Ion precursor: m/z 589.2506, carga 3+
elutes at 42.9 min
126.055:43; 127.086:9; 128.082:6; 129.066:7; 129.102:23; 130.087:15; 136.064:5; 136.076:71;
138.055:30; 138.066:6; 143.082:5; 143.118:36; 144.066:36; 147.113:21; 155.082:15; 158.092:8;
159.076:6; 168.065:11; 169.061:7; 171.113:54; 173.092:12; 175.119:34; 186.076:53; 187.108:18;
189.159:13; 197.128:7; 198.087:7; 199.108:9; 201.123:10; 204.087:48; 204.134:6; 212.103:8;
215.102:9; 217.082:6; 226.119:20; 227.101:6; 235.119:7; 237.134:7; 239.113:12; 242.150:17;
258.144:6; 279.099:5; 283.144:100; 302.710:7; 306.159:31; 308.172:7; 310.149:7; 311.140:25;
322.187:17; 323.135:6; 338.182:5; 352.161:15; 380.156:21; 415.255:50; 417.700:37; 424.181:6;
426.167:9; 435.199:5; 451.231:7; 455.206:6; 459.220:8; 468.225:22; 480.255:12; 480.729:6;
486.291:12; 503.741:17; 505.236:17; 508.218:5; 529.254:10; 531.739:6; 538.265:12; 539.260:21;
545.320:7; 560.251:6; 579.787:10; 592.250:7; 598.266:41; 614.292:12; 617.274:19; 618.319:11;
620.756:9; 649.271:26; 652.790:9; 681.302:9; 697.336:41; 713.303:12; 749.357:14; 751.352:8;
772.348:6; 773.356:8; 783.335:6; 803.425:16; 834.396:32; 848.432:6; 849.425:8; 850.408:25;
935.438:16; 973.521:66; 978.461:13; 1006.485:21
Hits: {"EGGPGAGGGGGGGM(ox)HYEFR": 0.99}
Elemental formula: C73H104N24O26S
Precursor mass error: +1.4 ppm
Intensity explained: 18%
Protein match: DnaJ homolog subfamily B member 13 (dnj-13, Q20774)
Protein's organism: Caenorhabditis elegans
Observed mass: 1764.730 Da
Peak assignments: 175.119 y1; 322.187 y2; 451.231 y3; 226.119 y3^2; 614.292 y4; 751.352 y5; 592.250 y11^2; 620.756 y12^2; 649.271 y13^2; 713.303 y15^2; 158.092 y1-17; 560.251 y11-64^2; 617.274 y13-64^2; 681.302 y15-64^2; 169.061 b2-18; 323.135 b4-18; 380.156 b5-18; 508.218 b7-18; 159.076 a2; 136.076 imm(Y)

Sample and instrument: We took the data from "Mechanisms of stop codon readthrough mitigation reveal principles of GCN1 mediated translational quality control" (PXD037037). Species in the dataset: Caenorhabditis elegans and Homo sapiens. The peptides result from digestion with trypsin. Note that the data were acquired on Q Exactive HF with HCD fragmentation.